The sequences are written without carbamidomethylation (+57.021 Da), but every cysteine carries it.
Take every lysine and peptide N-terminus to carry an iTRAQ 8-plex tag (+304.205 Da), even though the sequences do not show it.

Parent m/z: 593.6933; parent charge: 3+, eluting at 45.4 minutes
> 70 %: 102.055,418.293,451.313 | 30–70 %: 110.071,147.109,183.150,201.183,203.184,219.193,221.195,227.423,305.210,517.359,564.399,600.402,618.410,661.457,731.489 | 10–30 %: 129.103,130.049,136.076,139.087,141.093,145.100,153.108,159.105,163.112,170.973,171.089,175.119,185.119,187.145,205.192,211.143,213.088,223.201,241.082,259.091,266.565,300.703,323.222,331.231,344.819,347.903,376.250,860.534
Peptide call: IVTLEEEPIK [very strong]
Modifications: only the fixed ones; Calculated mass: 1778.0651 Da; Intensity explained: 46%; Bond coverage: 8 of 9; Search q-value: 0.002; Measured neutral mass: 1778.058 Da; Order not shown by the fragments: none
Assigned peaks: imm E at 102.055, intact tag at 305.210, y3++ at 331.231, b1 at 418.293, y1 at 451.313, b2 at 517.359, y2 at 564.399, b3-H2O at 600.402, b3 at 618.410, y3 at 661.457, b4 at 731.489, b5 at 860.534

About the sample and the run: Organism(s): Capra hircus. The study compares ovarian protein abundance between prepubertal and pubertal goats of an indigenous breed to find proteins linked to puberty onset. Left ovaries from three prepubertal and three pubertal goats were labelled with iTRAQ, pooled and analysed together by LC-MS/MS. The sample: strain: Anhui white goat; material: ovary; itraq mix: prepubertal and pubertal ovaries. Protease: trypsin. Measurements were performed with Q Exactive HF as the instrument.